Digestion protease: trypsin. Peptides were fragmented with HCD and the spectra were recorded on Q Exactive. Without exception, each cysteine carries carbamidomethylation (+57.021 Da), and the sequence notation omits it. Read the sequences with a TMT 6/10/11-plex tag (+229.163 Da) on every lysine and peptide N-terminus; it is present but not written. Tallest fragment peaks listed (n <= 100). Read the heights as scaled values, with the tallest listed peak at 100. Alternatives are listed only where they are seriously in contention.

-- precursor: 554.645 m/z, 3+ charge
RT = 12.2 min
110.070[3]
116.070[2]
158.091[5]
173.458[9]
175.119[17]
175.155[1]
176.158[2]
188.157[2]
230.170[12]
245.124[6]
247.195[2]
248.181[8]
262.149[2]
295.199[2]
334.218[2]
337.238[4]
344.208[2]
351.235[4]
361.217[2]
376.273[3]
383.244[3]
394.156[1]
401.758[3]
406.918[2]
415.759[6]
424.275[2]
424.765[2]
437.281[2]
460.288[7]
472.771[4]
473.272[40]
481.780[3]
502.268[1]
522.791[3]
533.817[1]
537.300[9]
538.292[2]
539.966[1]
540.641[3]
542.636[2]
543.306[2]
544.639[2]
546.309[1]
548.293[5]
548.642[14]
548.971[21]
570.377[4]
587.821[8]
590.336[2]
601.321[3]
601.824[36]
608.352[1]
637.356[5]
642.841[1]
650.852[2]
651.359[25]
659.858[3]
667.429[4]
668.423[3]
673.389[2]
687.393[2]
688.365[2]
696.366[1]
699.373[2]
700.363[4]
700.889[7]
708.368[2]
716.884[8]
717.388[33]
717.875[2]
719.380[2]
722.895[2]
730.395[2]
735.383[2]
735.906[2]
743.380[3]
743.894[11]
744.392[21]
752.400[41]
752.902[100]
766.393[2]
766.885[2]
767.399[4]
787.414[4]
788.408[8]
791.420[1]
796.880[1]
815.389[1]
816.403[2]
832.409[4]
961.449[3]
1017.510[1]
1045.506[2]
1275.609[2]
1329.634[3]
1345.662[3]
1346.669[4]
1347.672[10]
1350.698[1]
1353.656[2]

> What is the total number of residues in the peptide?
Peptide length = 10 residues.

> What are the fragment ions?
473.272 is b4++, 601.824 is b6++, 717.388 is y6, 651.359 is b7++, 548.971 is precursor-NH3+++, 744.392 is b9++, 175.119 is y1, 548.642 is precursor-H2O+++, 230.170 is whole tag, 537.300 is b5++, 460.288 is y4, 700.889 is b8++, 415.759 is b3++, 245.124 is y2-NH3, 158.091 is y1-NH3, 351.235 is b2++, 832.409 is y7, 700.363 is y6-NH3, 659.858 is y9++, 961.449 is y8, 262.149 is y2, 735.906 is b9-NH3++, 650.852 is y9-H2O++, 699.373 is y6-H2O, 344.208 is b1, 361.217 is y3, 642.841 is b7-NH3++, 815.389 is y7-NH3

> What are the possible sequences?
1. NKEDQEVVSR, confident

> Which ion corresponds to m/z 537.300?
The peak at m/z 537.300 is b5++: the first 5 residues (NKEDQ), charge 2+.

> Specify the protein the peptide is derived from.
DExH-box ATP-dependent RNA helicase DExH3 (At1g48650, F4HYJ7), residues 147 to 156 (not unique: other genes encoding it, 2).